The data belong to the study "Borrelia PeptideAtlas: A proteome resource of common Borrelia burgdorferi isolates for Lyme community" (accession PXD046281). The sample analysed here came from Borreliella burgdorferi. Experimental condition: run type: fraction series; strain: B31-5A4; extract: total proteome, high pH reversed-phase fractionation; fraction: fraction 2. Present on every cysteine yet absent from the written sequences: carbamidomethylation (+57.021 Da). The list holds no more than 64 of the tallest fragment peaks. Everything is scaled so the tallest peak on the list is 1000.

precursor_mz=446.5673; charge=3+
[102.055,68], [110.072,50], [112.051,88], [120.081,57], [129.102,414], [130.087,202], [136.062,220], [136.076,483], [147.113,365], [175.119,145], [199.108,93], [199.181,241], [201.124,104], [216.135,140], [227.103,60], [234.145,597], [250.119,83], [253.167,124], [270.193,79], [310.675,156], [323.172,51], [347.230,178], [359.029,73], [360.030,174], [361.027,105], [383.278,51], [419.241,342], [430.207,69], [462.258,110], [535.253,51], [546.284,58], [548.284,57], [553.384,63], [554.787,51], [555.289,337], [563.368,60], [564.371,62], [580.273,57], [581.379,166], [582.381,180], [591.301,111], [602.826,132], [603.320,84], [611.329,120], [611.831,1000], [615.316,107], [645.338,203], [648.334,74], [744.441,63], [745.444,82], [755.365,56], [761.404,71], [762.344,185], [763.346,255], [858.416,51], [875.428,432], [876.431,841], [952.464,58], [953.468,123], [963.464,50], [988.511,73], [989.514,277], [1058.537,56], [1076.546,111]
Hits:
#1 (+42.01)-N(+0.98)IYSILELN(+0.98)SK 90%
#2 (+42.01)-NIYSILELN(+0.98)SK isolated at M+1 5%
The 1 Da shift has two readings: isotope or deamidation.
Modified residues: acetylation on the N-terminus, deamidation on N1 and deamidation on N9; Formula: C60H96N12O22; Monoisotopic mass: 1336.6762 Da; Error: +2.9 ppm; Matched intensity: 34%; Backbone bonds with an ion: 5 of 10
Peak assignments (best match):
y1	147.11
y2	234.15
y4	462.26
y5	591.30
b7	876.43
b8	989.51
y1-H2O	129.10
y1-NH3	130.09
y2-H2O	216.14
b7-H2O	858.42
immonium E	102.06
immonium Y	136.08